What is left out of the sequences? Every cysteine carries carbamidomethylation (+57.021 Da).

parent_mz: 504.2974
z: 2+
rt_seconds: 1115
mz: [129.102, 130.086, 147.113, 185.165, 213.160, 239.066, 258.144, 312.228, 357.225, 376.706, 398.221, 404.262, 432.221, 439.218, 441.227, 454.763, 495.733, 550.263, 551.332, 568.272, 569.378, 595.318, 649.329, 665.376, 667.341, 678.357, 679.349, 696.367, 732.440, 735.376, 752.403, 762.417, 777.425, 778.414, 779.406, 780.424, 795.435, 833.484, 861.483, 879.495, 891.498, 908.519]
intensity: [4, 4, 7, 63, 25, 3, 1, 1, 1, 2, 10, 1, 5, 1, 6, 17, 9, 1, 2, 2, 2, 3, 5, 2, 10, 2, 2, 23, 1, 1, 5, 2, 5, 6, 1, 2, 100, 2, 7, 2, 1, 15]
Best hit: VIVTRYEK
Conf.: 99%
Elemental formula: C46H78N12O13; Mass error: -0.9 ppm; Bonds covered: 7 of 7; Measured neutral mass: 1006.580 Da; Order not fixed by the main ion series: none
Matched peaks:
ion	m/z
y1	147.113
y3	439.218
y4	595.318
y5	696.367
y6	795.435
y6(2+)	398.221
y7	908.519
y7(2+)	454.763
b2	213.160
b3	312.228
b5	569.378
b6	732.440
b7	861.483
y1-H2O	129.102
y1-NH3	130.086
y2-H2O	258.144
y5-H2O	678.357
y6-H2O	777.425
y6-NH3	778.414
y7-NH3	891.498
a2	185.165
a7	833.484
int. VTR	357.225
int. TRYE	550.263

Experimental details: Conditions of this sample: run type: standard. The fragmentation method was HCD. Origin: chemical peptide synthesis.